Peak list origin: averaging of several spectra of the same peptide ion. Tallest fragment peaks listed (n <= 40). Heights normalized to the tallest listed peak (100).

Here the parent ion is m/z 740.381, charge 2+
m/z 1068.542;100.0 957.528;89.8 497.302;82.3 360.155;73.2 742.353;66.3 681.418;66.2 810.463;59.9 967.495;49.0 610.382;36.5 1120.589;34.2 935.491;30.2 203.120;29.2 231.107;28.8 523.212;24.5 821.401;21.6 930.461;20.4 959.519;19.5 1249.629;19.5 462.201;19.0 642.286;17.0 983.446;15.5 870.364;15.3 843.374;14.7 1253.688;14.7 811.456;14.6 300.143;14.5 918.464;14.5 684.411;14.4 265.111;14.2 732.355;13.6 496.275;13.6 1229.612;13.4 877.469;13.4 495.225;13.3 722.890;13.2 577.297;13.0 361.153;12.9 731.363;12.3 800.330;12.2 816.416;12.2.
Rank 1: MVEYFEAIPGVPK
Match confidence: very strong, 99%
Close rivals: -
Modified residues: none | Formula: C70H106N14O19S | Calculated mass: 1478.7479 Da | Stretches of unproven order: M1-V2, P9-K13
Explained peaks: y5 497.302, y6 610.382, y7 681.418, y8 810.463, y9 957.528, y10 1120.589, y11 1249.629, b3 360.155, b4 523.212, b7 870.364, b8 983.446, a2 203.120, a4 495.225, p-H2O++ 731.363, b3 13C 361.153, y8 13C 811.456

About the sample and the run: The material is from Zea mays. For these spectra the fragmentation method was CID.